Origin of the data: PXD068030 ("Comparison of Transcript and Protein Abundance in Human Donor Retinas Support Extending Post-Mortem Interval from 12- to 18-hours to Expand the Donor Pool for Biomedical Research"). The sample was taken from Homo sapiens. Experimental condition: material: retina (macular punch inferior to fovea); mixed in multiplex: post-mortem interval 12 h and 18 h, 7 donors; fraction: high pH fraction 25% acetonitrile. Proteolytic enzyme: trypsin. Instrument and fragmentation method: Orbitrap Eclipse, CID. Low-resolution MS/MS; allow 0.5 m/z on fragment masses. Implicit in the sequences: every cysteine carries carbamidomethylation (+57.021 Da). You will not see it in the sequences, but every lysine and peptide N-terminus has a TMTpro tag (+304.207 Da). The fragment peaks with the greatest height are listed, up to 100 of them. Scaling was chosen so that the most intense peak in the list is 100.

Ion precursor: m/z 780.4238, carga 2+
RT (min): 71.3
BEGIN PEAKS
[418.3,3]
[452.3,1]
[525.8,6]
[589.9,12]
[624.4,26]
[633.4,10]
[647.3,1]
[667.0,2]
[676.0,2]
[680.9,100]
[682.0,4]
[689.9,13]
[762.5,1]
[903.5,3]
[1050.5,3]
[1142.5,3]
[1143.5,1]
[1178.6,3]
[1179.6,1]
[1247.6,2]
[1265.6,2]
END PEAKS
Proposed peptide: ITQQQFQSIY (good, 90%)
Elemental formula: C65[13C]7H111N15[15N]2O21 | Precursor mass error: +0.9 ppm | Share of listed intensity explained: 10% | From protein: Recoverin (RCVRN, P35243) | Protein positions: 44-53 | Specificity: one end was not made by the enzyme
Ion assignments: b1 = 418.3; b3 = 647.3; b5 = 903.5; b6 = 1050.5; y9 = 1142.5; y9 13C = 1143.5; b7 = 1178.6; b7 13C = 1179.6; b8-H2O = 1247.6; b8 = 1265.6